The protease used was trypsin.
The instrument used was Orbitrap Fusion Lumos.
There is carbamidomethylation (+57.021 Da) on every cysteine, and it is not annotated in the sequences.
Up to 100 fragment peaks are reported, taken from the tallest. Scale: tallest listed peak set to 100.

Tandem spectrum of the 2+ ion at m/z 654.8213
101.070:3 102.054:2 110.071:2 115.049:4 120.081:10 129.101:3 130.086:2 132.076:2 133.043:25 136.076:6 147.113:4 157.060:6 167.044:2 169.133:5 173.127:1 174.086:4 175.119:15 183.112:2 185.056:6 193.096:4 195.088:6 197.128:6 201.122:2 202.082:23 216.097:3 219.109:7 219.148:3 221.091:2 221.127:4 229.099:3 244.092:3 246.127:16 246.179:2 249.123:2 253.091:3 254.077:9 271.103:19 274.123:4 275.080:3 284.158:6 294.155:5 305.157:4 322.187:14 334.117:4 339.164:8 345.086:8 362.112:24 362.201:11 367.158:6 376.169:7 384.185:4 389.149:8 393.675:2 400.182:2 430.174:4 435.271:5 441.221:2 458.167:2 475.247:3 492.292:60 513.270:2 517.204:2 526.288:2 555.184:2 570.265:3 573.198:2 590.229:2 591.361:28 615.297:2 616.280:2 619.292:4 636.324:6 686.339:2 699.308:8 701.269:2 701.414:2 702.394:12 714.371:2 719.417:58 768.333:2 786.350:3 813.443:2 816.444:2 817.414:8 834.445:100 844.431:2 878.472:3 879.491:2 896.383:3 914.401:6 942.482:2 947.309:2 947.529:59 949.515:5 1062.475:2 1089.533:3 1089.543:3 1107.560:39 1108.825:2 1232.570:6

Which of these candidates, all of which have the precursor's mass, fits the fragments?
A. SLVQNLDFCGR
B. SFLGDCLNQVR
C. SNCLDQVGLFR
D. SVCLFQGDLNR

C = SNCLDQVGLFR.

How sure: 99%
Peak annotations: 101.070 = imm(Q), 120.081 = imm(F), 133.043 = imm(C(cam)), 174.086 = a2, 175.119 = y1, 185.056 = b2-NH3, 202.082 = b2, 216.097 = internal-DQ-CO, 244.092 = internal-DQ, 246.127 = internal-CL-CO, 274.123 = internal-CL, 275.080 = internal-NC, 305.157 = y2-NH3, 322.187 = y2, 334.117 = a3, 345.086 = b3-NH3, 362.112 = b3, 389.149 = internal-CLD, 400.182 = internal-DQVG, 435.271 = y3, 458.167 = b4-NH3, 492.292 = y4, 517.204 = internal-CLDQ, 573.198 = b5-NH3, 590.229 = b5, 591.361 = y5, 702.394 = y6-NH3, 719.417 = y6, 817.414 = y7-NH3, 834.445 = y7, 947.529 = y8, 1089.543 = y9-H2O, 1107.560 = y9